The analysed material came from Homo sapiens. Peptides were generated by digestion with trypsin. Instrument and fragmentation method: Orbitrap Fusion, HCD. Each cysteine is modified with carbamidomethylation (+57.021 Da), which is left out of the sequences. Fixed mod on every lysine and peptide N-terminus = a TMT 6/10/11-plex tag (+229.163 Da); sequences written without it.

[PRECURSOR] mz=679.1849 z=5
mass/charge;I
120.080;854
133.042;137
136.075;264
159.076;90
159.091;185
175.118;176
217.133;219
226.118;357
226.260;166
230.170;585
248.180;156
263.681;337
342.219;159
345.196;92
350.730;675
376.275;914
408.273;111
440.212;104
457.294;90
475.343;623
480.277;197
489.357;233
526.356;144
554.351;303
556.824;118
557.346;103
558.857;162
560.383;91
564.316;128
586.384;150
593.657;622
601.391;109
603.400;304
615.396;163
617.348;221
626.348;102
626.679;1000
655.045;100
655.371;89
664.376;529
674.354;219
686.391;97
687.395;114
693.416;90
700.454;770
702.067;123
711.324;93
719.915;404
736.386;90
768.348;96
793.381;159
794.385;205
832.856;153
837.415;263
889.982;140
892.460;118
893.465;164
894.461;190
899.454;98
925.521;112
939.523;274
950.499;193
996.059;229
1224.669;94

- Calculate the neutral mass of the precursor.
  With 1.00728 as the proton mass, (m/z − 1.00728) × 5 = 3390.888 Da.

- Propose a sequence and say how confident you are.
  NIVHCDLKPENVLLASADPFPQVK [99%]

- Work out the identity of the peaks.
  376.275 y(1)+ | 475.343 y(2)+ | 603.400 y(3)+ | 700.454 y(4)+ | 350.730 y(4)++ | 457.294 b(2)+ | 693.416 b(4)+ | 719.915 b(8)++ | 480.277 b(8)+++ | 889.982 b(11)++ | 593.657 b(11)+++ | 939.523 b(12)++ | 626.679 b(12)+++ | 996.059 b(13)++ | 664.376 b(13)+++ | 702.067 b(14)+++ | 1224.669 b(18)++ | 342.219 y(4)-NH3++ | 159.076 int. AS | 226.118 int. PQ | 440.212 int. PENV | 120.080 immonium F | 133.042 immonium C(cam) | 230.170 tag ion

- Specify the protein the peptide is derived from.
  Serine/threonine-protein kinase D1 (PRKD1, Q15139), residues 701 to 724 (not unique: other genes encoding it, 1).

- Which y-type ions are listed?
  y1, y2, y3 and y4.

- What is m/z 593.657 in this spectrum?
  The ion b(11)+++ gives the peak at m/z 593.657; it corresponds to the first 11 residues (NIVHCDLKPEN), charge 3+.